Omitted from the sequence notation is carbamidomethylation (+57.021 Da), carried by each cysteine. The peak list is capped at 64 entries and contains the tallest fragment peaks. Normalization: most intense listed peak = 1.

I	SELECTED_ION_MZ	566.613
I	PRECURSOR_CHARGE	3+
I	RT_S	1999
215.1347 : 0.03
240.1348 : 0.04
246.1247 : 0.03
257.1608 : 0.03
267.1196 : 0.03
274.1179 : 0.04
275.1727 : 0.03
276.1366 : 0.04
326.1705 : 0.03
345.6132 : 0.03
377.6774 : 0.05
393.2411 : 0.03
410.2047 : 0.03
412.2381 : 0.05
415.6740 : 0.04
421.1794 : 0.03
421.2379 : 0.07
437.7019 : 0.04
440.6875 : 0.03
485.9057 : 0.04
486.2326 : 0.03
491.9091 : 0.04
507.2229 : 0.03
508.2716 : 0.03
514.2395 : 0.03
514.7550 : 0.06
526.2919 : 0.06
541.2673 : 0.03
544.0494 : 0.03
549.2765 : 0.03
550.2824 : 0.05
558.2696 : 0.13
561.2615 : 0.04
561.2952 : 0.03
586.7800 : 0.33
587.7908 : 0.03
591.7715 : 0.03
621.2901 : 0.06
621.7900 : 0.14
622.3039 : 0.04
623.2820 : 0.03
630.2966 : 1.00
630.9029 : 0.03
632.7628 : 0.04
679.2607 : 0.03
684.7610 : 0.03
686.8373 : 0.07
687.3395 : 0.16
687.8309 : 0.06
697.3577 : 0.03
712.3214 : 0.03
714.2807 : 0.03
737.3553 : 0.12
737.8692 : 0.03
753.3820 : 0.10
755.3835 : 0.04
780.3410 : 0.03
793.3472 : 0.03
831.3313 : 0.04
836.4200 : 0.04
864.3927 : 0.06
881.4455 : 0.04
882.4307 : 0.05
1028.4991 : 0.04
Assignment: (pyro)-EITISGSFQGFHHQK
How sure: medium
Observed mass: 1696.817 Da
Annotated peaks: y2 275.17, y3 412.24, y6 753.38, y7 881.45, y8 1028.50, y8++ 514.76, y9++ 558.27, y10++ 586.78, y11++ 630.30, y12++ 686.84, y13++ 737.36, y13+++ 491.91, b3 326.17, b5 526.29, y2-H2O 257.16, y9-H2O++ 549.28, y11-H2O++ 621.29, y11-NH3++ 621.79, b4-H2O 421.24, b5-H2O 508.27

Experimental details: Source organism: Homo sapiens. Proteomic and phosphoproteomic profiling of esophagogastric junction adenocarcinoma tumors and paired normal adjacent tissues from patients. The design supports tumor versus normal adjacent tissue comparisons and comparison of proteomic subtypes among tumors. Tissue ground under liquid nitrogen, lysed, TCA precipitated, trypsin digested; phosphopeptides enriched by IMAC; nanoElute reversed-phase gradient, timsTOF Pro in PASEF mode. The sample: material: esophagogastric junction tissue. For digestion, trypsin was used.